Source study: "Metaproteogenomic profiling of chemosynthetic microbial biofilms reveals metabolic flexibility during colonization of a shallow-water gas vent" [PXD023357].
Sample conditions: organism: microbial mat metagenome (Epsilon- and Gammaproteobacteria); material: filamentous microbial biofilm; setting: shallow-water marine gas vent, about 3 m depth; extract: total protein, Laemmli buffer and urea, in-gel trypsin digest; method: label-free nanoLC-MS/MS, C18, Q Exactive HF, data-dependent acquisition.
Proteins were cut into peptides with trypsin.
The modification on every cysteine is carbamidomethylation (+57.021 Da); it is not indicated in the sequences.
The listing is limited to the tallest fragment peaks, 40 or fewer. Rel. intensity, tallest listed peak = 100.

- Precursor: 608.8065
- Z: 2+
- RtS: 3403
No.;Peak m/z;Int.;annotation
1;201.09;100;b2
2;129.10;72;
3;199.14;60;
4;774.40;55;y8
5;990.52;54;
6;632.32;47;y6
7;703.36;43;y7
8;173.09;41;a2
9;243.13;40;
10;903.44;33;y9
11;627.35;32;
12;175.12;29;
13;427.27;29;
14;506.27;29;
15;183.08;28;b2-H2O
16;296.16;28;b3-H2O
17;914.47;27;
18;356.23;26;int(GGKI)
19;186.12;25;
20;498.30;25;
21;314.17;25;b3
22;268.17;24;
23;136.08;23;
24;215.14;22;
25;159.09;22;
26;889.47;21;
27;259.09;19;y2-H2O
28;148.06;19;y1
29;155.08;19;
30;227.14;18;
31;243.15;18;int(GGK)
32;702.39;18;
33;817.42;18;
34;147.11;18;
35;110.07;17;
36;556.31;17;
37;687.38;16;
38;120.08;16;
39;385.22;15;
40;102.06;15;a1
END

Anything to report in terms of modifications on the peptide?
No, there is none to report.

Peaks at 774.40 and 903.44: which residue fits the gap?
Gap of 129.04 observed, consistent with residue mass 129.04 for glutamate (E).

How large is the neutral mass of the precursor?
Subtract 1.00728 from the m/z and multiply the result by 2: 1215.598 Da.

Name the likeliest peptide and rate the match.
EAIEAAGGKIEE (99%)

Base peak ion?
What appears at m/z 201.09 is b2, namely the first 2 residues (EA), charge 1+.

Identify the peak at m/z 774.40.
The ion y8 gives the peak at m/z 774.40; it corresponds to the last 8 residues (AAGGKIEE), charge 1+.

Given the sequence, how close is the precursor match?
A theoretical m/z of 608.8064 puts the error at +0.1 ppm.

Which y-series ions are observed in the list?
y1, y6, y7, y8 and y9.